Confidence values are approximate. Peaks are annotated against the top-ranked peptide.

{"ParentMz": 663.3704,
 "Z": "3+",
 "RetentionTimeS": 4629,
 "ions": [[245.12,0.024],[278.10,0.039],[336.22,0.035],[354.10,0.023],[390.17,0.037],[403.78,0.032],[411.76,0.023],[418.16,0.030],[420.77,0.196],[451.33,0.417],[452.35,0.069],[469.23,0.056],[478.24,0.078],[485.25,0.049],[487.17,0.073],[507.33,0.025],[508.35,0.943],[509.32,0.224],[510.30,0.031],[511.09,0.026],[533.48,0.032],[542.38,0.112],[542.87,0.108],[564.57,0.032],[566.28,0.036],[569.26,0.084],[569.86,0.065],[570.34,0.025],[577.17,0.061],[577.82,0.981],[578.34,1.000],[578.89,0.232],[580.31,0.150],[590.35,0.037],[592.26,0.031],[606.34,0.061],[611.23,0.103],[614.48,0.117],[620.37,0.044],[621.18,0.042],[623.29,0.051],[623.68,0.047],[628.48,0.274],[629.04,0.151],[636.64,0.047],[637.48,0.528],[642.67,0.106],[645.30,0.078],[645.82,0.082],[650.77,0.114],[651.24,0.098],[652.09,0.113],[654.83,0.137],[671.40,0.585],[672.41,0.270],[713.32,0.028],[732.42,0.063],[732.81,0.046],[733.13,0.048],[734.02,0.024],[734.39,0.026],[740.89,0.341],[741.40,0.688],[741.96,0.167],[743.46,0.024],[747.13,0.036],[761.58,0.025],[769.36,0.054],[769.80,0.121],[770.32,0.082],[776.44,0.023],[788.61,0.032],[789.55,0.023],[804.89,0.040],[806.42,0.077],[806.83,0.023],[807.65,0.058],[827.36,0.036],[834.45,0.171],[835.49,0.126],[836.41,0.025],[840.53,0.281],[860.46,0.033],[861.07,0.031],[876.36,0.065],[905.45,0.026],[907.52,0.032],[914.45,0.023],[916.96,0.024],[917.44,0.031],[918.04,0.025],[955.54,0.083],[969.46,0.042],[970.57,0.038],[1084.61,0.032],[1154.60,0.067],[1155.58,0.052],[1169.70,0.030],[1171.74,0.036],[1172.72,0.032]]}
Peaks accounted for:
451.33 y1 +K(+304.21)
508.35 y2 +G
671.40 y3 +Y
834.45 y4 +Y
905.45 y5 +A
606.34 b3 +(+304.21)-STL
806.42 b5 +SI
969.46 b6 +Y
542.38 b7 2+ +N
1154.60 b8 +A
577.82 b8 2+
740.89 b10 2+ +YY
769.80 b11 2+ +G
452.35 y1 isotope
509.32 y2 isotope
672.41 y3 isotope
1155.58 b8 isotope
Best candidate: (+304.21)-STLSIYNAYYGK(+304.21)
Posterior probability: 0.99
PTMs: a TMTpro tag on the N-terminus and a TMTpro tag on K12
Theoretical neutral mass: 1987.0912 Da
Bonds covered: 8 of 11
Species: Streptomyces formicae

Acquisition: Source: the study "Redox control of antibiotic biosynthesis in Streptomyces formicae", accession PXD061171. Sample origin: Streptomyces formicae. Recorded for this sample: material: whole-cell biomass; medium: SFM agar; time: 5 days growth. Peptides were produced with trypsin as the protease. Instrument = Orbitrap Eclipse; fragmentation = CID. Fragments were measured at unit resolution, so match them within 0.5 m/z.